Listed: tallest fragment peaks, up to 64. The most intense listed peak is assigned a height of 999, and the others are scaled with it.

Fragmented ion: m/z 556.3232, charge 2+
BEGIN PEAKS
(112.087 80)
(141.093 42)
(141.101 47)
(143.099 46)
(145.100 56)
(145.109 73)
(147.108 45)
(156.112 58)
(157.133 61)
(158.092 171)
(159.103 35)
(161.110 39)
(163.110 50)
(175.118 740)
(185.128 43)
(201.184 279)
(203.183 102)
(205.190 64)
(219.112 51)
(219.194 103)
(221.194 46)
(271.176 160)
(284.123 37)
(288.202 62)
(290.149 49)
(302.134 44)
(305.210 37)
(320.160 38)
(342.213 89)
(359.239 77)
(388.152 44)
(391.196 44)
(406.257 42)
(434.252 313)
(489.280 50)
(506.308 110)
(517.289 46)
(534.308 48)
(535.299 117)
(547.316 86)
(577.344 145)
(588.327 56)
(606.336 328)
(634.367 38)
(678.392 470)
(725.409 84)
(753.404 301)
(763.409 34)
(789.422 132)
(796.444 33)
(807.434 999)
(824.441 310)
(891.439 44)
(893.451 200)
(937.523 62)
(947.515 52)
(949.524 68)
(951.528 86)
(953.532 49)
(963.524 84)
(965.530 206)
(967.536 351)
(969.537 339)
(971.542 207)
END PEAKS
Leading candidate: (+304.21)-ETAFALR
Probability correct: 99%
Not ruled out: none close
PTMs: an iTRAQ 8-plex tag on the N-terminus; Molecular formula: C43[13C]7H82N13[15N]O14; Monoisotopic mass: 1110.6340 Da; Precursor mass error: -1.9 ppm; Matched intensity: 51%; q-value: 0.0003
Fragment annotation: 175.118 y1, 288.202 y2, 359.239 y3, 506.308 y4, 577.344 y5, 678.392 y6, 434.252 b1, 535.299 b2, 606.336 b3, 753.404 b4, 824.441 b5, 937.523 b6, 158.092 y1-NH3, 271.176 y2-NH3, 342.213 y3-NH3, 489.280 y4-NH3, 517.289 b2-H2O, 588.327 b3-H2O, 406.257 a1, 725.409 a4, 796.444 a5, 547.316 p-H2O 2+, 157.133 int. AL-CO, 185.128 int. AL, 219.112 int. AF, 290.149 int. AFA, 320.160 int. TAF, 391.196 int. TAFA, 112.087 imm. R-NH3, 305.210 cleaved tag

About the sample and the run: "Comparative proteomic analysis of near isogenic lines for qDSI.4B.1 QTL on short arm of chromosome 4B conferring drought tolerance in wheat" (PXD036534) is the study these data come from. The analysed material came from Triticum aestivum. Conditions of this sample: strain: near-isogenic line pair qDSI.4B.1-8; material: flag leaf; time: 7 days after anthesis; fraction: 8. Cleaved with trypsin. Spectra from Q Exactive HF.